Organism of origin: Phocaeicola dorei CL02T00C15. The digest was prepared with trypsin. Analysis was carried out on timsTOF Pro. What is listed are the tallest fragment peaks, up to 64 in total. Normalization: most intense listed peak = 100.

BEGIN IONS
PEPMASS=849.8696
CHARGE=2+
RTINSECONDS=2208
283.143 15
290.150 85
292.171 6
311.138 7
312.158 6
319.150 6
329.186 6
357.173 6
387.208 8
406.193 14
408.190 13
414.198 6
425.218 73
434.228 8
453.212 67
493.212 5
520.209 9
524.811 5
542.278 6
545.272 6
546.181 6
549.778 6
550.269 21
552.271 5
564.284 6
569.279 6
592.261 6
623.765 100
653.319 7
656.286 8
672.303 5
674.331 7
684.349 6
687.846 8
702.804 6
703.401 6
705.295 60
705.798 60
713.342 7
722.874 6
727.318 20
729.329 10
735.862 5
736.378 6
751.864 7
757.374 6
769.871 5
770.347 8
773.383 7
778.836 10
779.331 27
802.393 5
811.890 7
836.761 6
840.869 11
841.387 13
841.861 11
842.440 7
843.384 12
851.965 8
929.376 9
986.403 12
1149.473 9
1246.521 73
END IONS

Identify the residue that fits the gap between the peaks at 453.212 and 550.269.
Observed 97.057, residue mass 97.053, matched to proline (P).

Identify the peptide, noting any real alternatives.
AAFYPYGSDASYDGSK (very strong)

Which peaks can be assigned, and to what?
406.193 [y4], 656.286 [y6], 727.318 [y7], 929.376 [y9], 986.403 [y10], 1149.473 [y11], 1246.521 [y12], 623.765 [y12++], 705.295 [y13++], 778.836 [y14++], 290.150 [b3], 453.212 [b4], 550.269 [b5], 770.347 [b7], 425.218 [a4], 840.869 [precursor-H2O++], 283.143 [FY-CO internal], 311.138 [FY internal], 408.190 [FYP internal], 705.798 [y13++ M+1]

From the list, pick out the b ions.
b3, b4, b5 and b7.

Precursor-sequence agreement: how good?
A theoretical m/z of 849.8677 puts the error at +2.2 ppm.